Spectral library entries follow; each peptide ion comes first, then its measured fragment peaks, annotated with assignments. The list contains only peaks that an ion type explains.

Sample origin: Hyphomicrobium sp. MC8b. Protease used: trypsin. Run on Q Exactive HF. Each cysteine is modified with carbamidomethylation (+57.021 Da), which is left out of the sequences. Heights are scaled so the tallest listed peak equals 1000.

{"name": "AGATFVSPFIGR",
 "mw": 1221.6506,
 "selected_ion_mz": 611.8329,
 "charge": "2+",
 "msms": [[676.377,1000,"y6"],[775.446,848,"y7"],[922.512,559,"y8"],[589.345,520,"y5"],[86.097,382,"immonium L/I"],[120.081,307,"immonium F"],[221.128,282,"int. TF-CO"],[175.119,215,"y1"],[129.066,209,"b2"],[283.140,208,"b4-H2O"],[200.103,186,"b3"],[155.081,161,"int. AT-H2O"],[231.112,154,"int. TF-H2O"],[332.159,142,"int. SPF"],[249.123,137,"int. TF"],[212.102,125,"int. GAT-H2O"],[232.140,122,"y2"],[245.128,115,"int. PF"],[430.205,105,"b5-H2O"],[301.150,101,"b4"],[173.092,94,"int. AT"],[230.112,86,"int. GAT"],[1023.558,52,"y9"],[101.071,49,"a2"],[659.350,45,"y6-NH3"],[448.217,43,"b5"],[658.366,40,"y6-H2O"],[345.223,38,"y3"],[112.087,38,"immonium R-NH3"],[358.209,35,"int. PFI"],[158.092,34,"y1-NH3"],[145.097,34,"int. AT-CO"],[314.151,32,"int. SPF-H2O"],[328.198,30,"y3-NH3"],[492.290,30,"y4"],[185.092,28,"int. SP"]]}
Assignment confidence: almost certain

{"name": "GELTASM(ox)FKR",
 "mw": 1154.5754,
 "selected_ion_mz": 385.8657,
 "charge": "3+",
 "msms": [[86.097,1000,"immonium L/I"],[159.076,654,"a2"],[175.119,582,"y1"],[620.350,439,"y5-CH4SO"],[187.071,326,"b2"],[691.388,326,"y6-CH4SO"],[102.055,302,"immonium E"],[84.045,241,"immonium E-H2O"],[450.280,215,"y3"],[533.318,192,"y4-CH4SO"],[310.680,152,"y5-CH4SO 2+"],[792.433,138,"y7-CH4SO"],[342.678,135,"y5 2+"],[346.197,134,"y6-CH4SO 2+"],[120.081,124,"immonium F"],[684.349,98,"y5"],[112.087,79,"immonium R-NH3"],[303.214,77,"y2"],[158.092,77,"y1-NH3"],[84.081,76,"immonium K-NH3"],[267.163,76,"y4-CH4SO 2+"],[755.383,46,"y6"],[378.197,45,"y6 2+"],[597.312,41,"y4"],[286.187,39,"y2-NH3"],[299.162,35,"y4 2+"]]}
Assignment confidence: almost certain

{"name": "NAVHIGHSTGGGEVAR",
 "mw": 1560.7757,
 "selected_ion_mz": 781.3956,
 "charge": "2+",
 "msms": [[1027.494,1000,"y11"],[110.072,535,"immonium H"],[1140.577,444,"y12"],[422.214,394,"b4"],[970.467,224,"y10"],[1277.635,224,"y13"],[833.411,205,"y9"],[639.323,195,"y13 2+"],[285.156,188,"b3"],[535.300,154,"b5"],[186.087,142,"b2"],[158.092,95,"a2"],[223.156,92,"int. HI-CO"],[237.134,86,"int. VH"],[175.119,82,"y1"],[394.222,66,"a4"],[251.151,64,"int. HI"],[345.223,62,"y3"]]}
Assignment confidence: almost certain